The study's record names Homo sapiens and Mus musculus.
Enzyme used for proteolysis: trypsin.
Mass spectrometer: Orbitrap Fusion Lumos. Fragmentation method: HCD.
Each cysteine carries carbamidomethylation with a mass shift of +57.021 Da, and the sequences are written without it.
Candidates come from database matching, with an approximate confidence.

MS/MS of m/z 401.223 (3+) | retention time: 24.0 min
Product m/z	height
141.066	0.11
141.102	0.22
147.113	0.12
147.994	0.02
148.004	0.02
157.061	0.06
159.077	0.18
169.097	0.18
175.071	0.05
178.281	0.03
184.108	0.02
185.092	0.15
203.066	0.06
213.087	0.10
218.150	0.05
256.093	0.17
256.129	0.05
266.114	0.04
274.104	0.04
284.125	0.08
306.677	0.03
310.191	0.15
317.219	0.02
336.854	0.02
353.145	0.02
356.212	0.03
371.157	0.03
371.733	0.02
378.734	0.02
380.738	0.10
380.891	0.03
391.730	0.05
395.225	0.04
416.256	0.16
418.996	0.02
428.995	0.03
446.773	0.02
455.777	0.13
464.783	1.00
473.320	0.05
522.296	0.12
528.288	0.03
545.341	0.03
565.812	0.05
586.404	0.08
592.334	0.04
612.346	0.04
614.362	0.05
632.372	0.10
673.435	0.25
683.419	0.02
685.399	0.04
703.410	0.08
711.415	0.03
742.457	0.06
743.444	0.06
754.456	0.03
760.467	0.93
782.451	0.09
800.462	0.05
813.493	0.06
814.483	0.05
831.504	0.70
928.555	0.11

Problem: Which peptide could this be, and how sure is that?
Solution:
1. ASDPASSLRVAK - 0.99

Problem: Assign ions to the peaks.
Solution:
| m/z | ion |
|---|---|
| 147.11 | y1 |
| 218.15 | y2 |
| 317.22 | y3 |
| 473.32 | y4 |
| 586.40 | y5 |
| 673.44 | y6 |
| 760.47 | y7 |
| 380.74 | y7^2 |
| 831.50 | y8 |
| 416.26 | y8^2 |
| 928.56 | y9 |
| 464.78 | y9^2 |
| 310.19 | y9^3 |
| 522.30 | y10^2 |
| 565.81 | y11^2 |
| 159.08 | b2 |
| 274.10 | b3 |
| 371.16 | b4 |
| 742.46 | y7-H2O |
| 743.44 | y7-NH3 |
| 371.73 | y7-H2O^2 |
| 813.49 | y8-H2O |
| 814.48 | y8-NH3 |
| 455.78 | y9-H2O^2 |
| 141.07 | b2-H2O |
| 256.09 | b3-H2O |
| 353.15 | b4-H2O |
| 141.10 | int(PA-CO) |
| 157.06 | int(SS-H2O) |
| 169.10 | int(PA) |
| 175.07 | int(SS) |
| 185.09 | int(DP-CO) |
| 203.07 | int(SD) |
| 213.09 | int(DP) |
| 256.13 | int(PAS) |
| 284.13 | int(DPA) |
| 612.35 | int(PASSLR) |